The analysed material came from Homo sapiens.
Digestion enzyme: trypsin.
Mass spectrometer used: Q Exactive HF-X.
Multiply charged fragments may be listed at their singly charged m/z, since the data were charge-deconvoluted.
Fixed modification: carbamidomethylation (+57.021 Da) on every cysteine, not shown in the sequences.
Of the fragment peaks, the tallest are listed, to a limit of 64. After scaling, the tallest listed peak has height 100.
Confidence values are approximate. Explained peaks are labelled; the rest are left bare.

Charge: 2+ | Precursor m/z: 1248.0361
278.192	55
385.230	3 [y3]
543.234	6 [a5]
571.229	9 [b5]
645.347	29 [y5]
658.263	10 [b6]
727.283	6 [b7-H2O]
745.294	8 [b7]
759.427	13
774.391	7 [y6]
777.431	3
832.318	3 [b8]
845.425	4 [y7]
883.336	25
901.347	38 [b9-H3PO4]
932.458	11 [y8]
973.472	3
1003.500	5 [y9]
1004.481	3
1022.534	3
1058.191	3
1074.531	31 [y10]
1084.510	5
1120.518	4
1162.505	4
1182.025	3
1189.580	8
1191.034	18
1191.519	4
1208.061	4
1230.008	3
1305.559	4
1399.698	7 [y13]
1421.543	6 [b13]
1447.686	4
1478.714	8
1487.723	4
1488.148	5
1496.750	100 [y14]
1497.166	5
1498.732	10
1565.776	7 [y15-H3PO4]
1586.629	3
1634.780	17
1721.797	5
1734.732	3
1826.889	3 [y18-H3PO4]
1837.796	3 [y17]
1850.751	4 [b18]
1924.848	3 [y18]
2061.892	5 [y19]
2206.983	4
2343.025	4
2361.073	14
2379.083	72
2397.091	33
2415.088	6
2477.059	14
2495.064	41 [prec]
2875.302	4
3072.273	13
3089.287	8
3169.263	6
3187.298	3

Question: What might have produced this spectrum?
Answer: TATCHSSSS(+79.97)PPIDAASAEPYGFR(+6.02) [0.98]